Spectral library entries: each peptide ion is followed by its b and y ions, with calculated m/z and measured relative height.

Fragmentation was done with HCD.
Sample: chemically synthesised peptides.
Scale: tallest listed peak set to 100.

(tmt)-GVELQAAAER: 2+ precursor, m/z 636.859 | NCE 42
175.119:100 y1
287.192:29 b1
304.162:6 y2
375.199:7 y3
386.260:22 b2
446.236:8 y4
515.303:71 b3
517.273:9 y5
628.387:33 b4
645.331:4 y6
756.445:29 b5
758.416:16 y7
827.482:16 b6
887.458:6 y8
898.520:10 b7
969.557:3 b8
986.527:2 y9

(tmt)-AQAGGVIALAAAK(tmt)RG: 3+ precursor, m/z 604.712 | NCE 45
232.140:6 y2
301.207:42 b1
366.240:3 y5++
401.758:4 y6++
429.266:38 b2
458.301:4 y7++
493.819:5 y8++
500.303:14 b3
550.361:7 y9++
557.324:20 b4
589.398:4 y3
599.895:2 y10++
614.346:100 b5
656.917:5 y12++
660.435:9 y4
692.435:6 y13++
713.414:94 b6
731.473:13 y5
756.465:5 y14++
802.510:27 y6
826.498:22 b7
897.536:21 b8
915.594:18 y7
986.631:27 y8
1010.620:2 b9
1081.657:4 b10
1099.715:16 y9
1198.783:2 y10
1255.805:5 y11
1312.826:10 y12
1383.863:7 y13

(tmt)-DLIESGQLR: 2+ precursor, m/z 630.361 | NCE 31
175.119:69 y1
288.203:7 y2
345.197:66 b1
416.262:4 y3
458.281:50 b2
473.283:7 y4
560.315:80 y5
571.365:59 b3
689.358:43 y6
700.408:100 b4
787.440:35 b5
802.442:48 y7
844.461:33 b6
915.526:97 y8
972.520:91 b7
1085.604:37 b8

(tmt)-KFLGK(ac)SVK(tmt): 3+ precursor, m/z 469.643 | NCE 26
281.692:2 y3++
338.223:2 b4++
366.744:14 y4++
376.276:61 y1
395.255:4 y5++
423.276:16 b5++
451.797:3 y6++
466.792:10 b6++
475.344:45 y2
505.334:38 b2
516.326:2 b7++
562.376:100 y3
618.418:26 b3
675.439:14 b4
732.482:5 y4
789.503:12 y5
845.545:4 b5
932.577:1 b6

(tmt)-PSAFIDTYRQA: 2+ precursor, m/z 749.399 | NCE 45
218.114:14 y2
374.215:17 y3
414.255:51 b2
485.292:83 b3
537.278:15 y4
632.361:97 b4
638.326:100 y5
745.445:17 b5
860.472:72 b6
961.519:9 b7
1084.542:5 y9
1124.583:6 b8

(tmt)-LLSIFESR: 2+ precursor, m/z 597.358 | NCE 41
175.119:45 y1
262.151:100 y2
343.254:47 b1
391.194:5 y3
456.338:29 b2
538.262:8 y4
543.370:74 b3
651.346:6 y5
656.454:49 b4
738.378:20 y6
803.523:24 b5
851.462:28 y7
932.565:15 b6

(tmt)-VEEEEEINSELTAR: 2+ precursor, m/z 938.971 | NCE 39
175.119:77 y1
246.156:16 y2
329.239:71 b1
347.204:16 y3
458.281:60 b2
460.288:50 y4
587.324:38 b3
589.330:9 y5
676.362:21 y6
716.366:42 b4
790.405:17 y7
845.409:49 b5
903.489:33 y8
974.452:100 b6
1032.532:24 y9
1087.536:31 b7
1161.575:24 y10
1201.579:14 b8
1288.611:7 b9
1290.617:21 y11
1417.653:12 b10
1419.660:21 y12
1548.702:23 y13
1702.822:9 b13

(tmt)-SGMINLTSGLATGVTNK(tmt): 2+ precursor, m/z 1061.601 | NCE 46
317.202:40 b1
374.224:100 b2
376.276:16 y1
490.319:10 y2
505.264:94 b3
591.366:11 y3
618.348:30 b4
690.435:1 y4
732.391:51 b5
747.456:2 y5
845.475:8 b6
848.504:1 y6
919.541:1 y7
946.523:4 b7
1033.555:2 b8
1090.576:3 b9
1203.661:1 b10